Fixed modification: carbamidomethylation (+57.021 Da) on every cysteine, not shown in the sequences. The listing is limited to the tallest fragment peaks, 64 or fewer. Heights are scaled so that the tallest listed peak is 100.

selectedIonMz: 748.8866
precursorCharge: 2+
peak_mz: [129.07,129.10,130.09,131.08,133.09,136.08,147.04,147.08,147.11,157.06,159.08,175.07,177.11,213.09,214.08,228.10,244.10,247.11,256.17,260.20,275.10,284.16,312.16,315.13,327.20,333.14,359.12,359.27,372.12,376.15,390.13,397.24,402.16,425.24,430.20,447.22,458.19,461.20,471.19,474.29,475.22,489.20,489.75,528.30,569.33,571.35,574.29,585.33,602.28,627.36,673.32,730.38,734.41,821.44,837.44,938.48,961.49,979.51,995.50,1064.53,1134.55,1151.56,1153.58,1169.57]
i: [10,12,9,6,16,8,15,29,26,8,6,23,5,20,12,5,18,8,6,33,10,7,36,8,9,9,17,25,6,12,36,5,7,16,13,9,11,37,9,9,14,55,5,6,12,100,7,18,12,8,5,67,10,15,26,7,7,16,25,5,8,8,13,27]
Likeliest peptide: NTKSSGTSYPDVLK
Estimated confidence: 99%
Formula: C64H105N17O24
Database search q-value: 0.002
Measured neutral mass: 1495.759 Da
Peaks accounted for:
571.35 → y5
312.16 → internal PDV
260.20 → y2
147.11 → y1
359.27 → y3
425.24 → internal PDVL
979.51 → y9
821.44 → y7
475.22 → internal YPDV
1153.58 → y11
129.10 → y1-H2O
376.15 → internal YPD
734.41 → y6
333.14 → internal SSGT
130.09 → y1-NH3
474.29 → y4
136.08 → immonium Y
961.49 → y9-H2O

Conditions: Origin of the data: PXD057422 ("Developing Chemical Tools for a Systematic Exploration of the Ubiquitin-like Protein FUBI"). The sample material stems from Homo sapiens. Peptides were generated by digestion with trypsin. Recorded on Orbitrap Exploris 480. Fragment m/z values are singly charged equivalents where a charge could be assigned, and as recorded otherwise.